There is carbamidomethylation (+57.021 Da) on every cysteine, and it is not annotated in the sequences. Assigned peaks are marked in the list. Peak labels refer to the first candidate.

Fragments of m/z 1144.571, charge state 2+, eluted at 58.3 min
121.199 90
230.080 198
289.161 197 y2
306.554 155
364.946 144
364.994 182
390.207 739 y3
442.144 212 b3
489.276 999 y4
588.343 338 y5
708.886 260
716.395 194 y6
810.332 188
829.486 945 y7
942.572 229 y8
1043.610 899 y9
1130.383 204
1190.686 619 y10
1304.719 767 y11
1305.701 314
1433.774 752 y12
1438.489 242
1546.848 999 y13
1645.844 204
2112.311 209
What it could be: {"YMM[+15.9949]NSVLENFTILQVVTNR": 0.65, "YM[+15.9949]MNSVLENFTILQVVTNR": 0.30}
Measured neutral mass: 2287.127 Da

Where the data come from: Sample organism: Homo sapiens. Digestion of the proteins employed trypsin. Peptides were fragmented with HCD.